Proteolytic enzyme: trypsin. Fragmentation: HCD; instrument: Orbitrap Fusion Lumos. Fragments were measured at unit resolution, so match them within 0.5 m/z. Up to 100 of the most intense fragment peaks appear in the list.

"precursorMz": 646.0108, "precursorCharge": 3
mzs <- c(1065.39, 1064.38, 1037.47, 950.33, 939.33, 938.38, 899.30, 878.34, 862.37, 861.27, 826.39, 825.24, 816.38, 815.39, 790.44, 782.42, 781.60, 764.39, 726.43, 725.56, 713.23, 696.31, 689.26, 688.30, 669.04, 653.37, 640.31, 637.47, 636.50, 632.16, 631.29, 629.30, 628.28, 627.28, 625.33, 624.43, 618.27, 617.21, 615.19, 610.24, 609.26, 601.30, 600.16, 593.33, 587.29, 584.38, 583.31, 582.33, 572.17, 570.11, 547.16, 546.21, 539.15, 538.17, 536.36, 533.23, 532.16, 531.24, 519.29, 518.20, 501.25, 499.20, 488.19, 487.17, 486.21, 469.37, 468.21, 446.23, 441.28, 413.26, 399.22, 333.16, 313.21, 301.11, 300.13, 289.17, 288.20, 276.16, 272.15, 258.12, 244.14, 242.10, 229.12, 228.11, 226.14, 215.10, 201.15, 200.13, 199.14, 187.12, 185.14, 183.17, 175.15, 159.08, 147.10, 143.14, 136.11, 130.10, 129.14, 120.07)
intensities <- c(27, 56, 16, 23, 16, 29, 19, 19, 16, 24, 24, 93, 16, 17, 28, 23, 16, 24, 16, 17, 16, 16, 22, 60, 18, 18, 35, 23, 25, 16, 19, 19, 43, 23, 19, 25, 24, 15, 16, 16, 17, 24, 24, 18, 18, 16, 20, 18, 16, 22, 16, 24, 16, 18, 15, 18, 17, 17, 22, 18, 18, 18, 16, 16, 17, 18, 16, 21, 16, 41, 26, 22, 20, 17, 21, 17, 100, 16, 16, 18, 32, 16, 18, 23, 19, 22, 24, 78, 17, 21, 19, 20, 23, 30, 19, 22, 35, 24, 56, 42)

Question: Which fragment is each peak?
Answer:
288.20	y2
825.24	y7
688.30	y6
413.26	y7 2+
640.31	parent-H2O 3+
938.38	y8
790.44	y14 2+
600.16	b5
826.39	y7 isotope
175.15	y1
689.26	y6 isotope
519.29	y9 2+
631.29	y5
899.30	b8
518.20	y4
653.37	b12 2+
669.04	y12 2+
486.21	b4
713.23	b6
939.33	y8 isotope
1037.47	y9

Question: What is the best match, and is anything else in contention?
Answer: (+42.01)-ADKENLSVVLHGIDDLR [0.99]

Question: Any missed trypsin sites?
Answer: 1: after K3.

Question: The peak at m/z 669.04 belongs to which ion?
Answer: It is y12 2+ at m/z 669.04: the last 12 residues (LSVVLHGIDDLR), charge 2+.

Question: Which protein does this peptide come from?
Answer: Sorbitol dehydrogenase (A0A913WXF1), residues 2 to 18.